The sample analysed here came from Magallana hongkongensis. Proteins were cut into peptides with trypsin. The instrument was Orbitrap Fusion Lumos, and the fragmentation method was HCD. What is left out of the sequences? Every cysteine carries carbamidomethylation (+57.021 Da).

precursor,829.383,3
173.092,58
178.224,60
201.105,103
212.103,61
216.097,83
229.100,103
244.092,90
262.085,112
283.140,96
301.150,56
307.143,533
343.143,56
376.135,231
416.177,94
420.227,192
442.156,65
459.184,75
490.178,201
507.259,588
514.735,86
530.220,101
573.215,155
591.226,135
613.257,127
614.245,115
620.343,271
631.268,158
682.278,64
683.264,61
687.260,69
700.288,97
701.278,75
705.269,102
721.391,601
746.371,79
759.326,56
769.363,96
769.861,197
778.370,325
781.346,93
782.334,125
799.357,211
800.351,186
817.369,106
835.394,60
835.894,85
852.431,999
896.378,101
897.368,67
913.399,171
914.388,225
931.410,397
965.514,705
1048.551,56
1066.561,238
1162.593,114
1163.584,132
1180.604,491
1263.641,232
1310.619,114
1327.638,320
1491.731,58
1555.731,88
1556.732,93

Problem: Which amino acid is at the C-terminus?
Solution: K, that is, lysine.

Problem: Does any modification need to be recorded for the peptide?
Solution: Yes, oxidation on M12.

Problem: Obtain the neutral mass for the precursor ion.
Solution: Mass (neutral) 2485.127 Da, computed as (m/z − 1.00728) × 3.

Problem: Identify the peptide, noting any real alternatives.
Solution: ATQDNTSVNPMM[+15.9949]NTLMTLSLCK (good)

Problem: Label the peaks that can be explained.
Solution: 307.143 -> y2, 420.227 -> y3, 507.259 -> y4, 620.343 -> y5, 721.391 -> y6, 852.431 -> y7, 965.514 -> y8, 1066.561 -> y9, 1180.604 -> y10, 1327.638 -> y11, 1555.731 -> y13, 778.370 -> y13++, 835.394 -> y14++, 173.092 -> b2, 301.150 -> b3, 416.177 -> b4, 530.220 -> b5, 631.268 -> b6, 817.369 -> b8, 931.410 -> b9, 1048.551 -> y9-H2O, 1162.593 -> y10-H2O, 1163.584 -> y10-NH3, 1263.641 -> y11-CH4SO, 1310.619 -> y11-NH3, 1491.731 -> y13-CH4SO, 746.371 -> y13-CH4SO++, 769.363 -> y13-H2O++, 769.861 -> y13-NH3++, 283.140 -> b3-H2O, 613.257 -> b6-H2O, 614.245 -> b6-NH3, 700.288 -> b7-H2O, 701.278 -> b7-NH3, 799.357 -> b8-H2O, 913.399 -> b9-H2O, 914.388 -> b9-NH3, 201.105 -> internal PM-CO, 212.103 -> internal NP, 216.097 -> internal NT, 229.100 -> internal PM, 244.092 -> internal QD, 262.085 -> internal M[+15.9949]N, 343.143 -> internal NPM, 376.135 -> internal PMM[+15.9949], 459.184 -> internal TQDN, 490.178 -> internal NPMM[+15.9949], 591.226 -> internal PMM[+15.9949]NT, 835.894 -> y14++ 13C, 1556.732 -> y13 13C

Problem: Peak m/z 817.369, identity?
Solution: The annotation at m/z 817.369 is b8, which stands for the first 8 residues (ATQDNTSV), charge 1+.

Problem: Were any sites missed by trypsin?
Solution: No missed cleavages.

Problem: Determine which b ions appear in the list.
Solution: b2, b3, b4, b5, b6, b8 and b9.

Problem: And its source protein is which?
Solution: Uncharacterized protein (A0A8W8L097, Magallana gigas), residues 90 to 111; it is shared, with other genes numbering 2.